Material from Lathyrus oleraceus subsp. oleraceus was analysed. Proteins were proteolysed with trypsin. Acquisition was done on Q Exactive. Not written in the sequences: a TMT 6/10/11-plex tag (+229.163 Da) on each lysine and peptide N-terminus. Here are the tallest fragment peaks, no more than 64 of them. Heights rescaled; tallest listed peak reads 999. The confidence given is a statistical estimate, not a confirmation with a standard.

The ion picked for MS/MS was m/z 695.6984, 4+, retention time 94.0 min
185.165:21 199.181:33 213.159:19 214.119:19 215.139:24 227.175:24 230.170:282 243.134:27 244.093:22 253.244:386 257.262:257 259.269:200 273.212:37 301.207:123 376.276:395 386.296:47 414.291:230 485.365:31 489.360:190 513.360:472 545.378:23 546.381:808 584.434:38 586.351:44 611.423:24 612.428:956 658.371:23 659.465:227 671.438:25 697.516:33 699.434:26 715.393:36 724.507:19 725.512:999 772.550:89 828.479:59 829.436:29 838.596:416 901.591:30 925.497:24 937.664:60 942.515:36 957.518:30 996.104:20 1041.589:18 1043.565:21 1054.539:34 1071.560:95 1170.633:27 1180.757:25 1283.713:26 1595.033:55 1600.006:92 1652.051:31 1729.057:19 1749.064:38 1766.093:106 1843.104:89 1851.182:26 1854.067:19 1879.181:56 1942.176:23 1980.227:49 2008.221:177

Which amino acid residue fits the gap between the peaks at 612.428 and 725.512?
Delta = 113.084; match: leucine or isoleucine (L/I) (residue mass 113.084).

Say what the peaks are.
725.512 b5 | 612.428 b4 | 546.381 y3 | 513.360 b3 | 838.596 b6 | 376.276 y1 | 230.170 intact tag | 414.291 b2 | 659.465 y4 | 489.360 y2 | 2008.221 b15 | 301.207 b1 | 1766.093 b13 | 1600.006 y11 | 772.550 y5 | 1843.104 y13 | 937.664 b7 | 1879.181 b14 | 1595.033 b11 | 1980.227 a15 | 386.296 a2 | 586.351 internal GKGN | 1749.064 b13-NH3 | 584.434 a4 | 273.212 a1 | 697.516 a5 | 199.181 internal LL-CO | 1652.051 b12 | 485.365 a3 | 901.591 y6 | 243.134 internal LE | 1851.182 a14 | 1180.757 b9 | 227.175 internal LL | 215.139 internal LE-CO | 658.371 internal NEGK | 1942.176 y14 | 244.093 internal NE | 185.165 internal IV-CO | 996.104 b15-NH3^2+ | 214.119 internal VN | 1729.057 y12 | 213.159 internal IV

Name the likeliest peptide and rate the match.
- AIVVLLVNEGKGNLELLGLK (99%)

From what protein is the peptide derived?
Convicilin (CVCA, P13915, Pisum sativum), residues 424 to 443; it is shared, with other genes numbering 3.

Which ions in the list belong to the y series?
y1, y2, y3, y4, y5, y6, y11, y12, y13 and y14.

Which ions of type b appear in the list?
b1, b2, b3, b4, b5, b6, b7, b9, b11, b12, b13, b14 and b15.